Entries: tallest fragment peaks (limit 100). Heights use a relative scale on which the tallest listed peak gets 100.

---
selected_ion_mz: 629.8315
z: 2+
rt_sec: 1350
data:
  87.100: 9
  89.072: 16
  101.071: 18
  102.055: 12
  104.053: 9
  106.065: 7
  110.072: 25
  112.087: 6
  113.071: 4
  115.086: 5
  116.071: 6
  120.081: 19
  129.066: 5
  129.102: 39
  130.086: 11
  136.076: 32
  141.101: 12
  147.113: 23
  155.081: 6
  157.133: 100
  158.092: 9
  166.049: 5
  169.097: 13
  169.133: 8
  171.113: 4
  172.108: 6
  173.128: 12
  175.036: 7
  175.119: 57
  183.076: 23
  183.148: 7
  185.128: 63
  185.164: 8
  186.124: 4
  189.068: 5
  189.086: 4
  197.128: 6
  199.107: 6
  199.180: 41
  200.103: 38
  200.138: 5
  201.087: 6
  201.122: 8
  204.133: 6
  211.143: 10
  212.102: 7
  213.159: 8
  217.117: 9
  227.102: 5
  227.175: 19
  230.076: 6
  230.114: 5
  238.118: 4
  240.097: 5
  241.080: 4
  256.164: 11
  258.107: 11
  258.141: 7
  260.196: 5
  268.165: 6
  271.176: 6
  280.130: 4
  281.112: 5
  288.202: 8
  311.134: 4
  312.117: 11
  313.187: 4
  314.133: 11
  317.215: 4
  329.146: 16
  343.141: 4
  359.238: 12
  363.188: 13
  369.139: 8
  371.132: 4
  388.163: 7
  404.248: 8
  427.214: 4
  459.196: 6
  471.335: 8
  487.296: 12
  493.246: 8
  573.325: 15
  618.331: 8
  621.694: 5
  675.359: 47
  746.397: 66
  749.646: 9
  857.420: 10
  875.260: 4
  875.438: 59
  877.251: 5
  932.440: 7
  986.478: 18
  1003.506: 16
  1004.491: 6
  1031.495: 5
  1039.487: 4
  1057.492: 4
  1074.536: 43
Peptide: AIAQEAGMQAIR - confident
PTMs: none | Molecular formula: C52H91N17O17S | Theoretical neutral mass: 1257.6500 Da | Precursor mass error: -1.2 ppm | Explained intensity: 55% | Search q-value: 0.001 | Species: Plasmodium falciparum | Order taken from the database: A1-I2
What each peak is:
a2	157.133
y7	746.397
b2	185.128
y8	875.438
y1	175.119
y6	675.359
y10	1074.536
AQ internal	200.103
EA-H2O internal	183.076
imm. Q	101.071
y9-NH3	986.478
AQE internal	329.146
y9	1003.506
y4	487.296
y3	359.238
imm. E	102.055
QE internal	258.107
b3	256.164
y8-H2O	857.420
imm. M	104.053
y1-NH3	158.092
y2	288.202
y9-H2O++	493.246
y5	618.331
AGMQ internal	388.163
EA internal	201.087
imm. R-NH3	112.087
AQ-CO internal	172.108
y2-NH3	271.176
GM internal	189.068
QE-H2O internal	240.097
QE-CO internal	230.114
AG internal	129.066
AQE-H2O internal	311.134
y10-NH3	1057.492
IAQ internal	313.187

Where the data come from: Sample source (organism): Plasmodium falciparum 3D7. The sample: genotype: episomal PfRbx1-myc expression; treatment: Myc-Trap immunoprecipitation; extract: anti-Myc immunoprecipitate eluate. Proteolysis: trypsin. These are HCD spectra acquired on Q Exactive HF.